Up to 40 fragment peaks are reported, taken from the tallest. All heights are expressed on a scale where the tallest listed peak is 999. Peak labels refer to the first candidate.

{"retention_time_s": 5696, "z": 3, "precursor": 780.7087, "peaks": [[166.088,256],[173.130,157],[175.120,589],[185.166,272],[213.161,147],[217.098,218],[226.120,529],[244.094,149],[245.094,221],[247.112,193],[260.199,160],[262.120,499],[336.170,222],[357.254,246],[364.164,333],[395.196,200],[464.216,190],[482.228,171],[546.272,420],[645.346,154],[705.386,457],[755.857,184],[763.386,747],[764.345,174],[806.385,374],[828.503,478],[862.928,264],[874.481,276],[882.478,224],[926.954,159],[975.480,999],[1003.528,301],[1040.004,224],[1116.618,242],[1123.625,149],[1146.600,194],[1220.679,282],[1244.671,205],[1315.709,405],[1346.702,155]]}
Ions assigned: 175.120 is y(1); 245.094 is b(2)-NH3; 262.120 is b(2); 755.857 is y(12)++; 806.385 is y(13)++; 862.928 is y(14)++; 926.954 is y(15)++; 975.480 is y(16)++; 1040.004 is y(17)++
Candidates, best first:
1. FNEPQLTFTRDEEEAMNLR (0.90)
Calculated monoisotopic mass: 2339.0852 Da
Error: +8.1 ppm
Explained intensity: 30%
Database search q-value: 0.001
Precursor neutral mass: 2339.104 Da
Order not fixed by the main ion series: F1-N2, F8-L18

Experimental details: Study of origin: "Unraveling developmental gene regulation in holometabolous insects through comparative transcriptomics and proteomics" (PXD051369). The material is from Bombyx mori. Digestion enzyme: trypsin. Mass spectrometer Orbitrap Exploris 480, fragmentation HCD.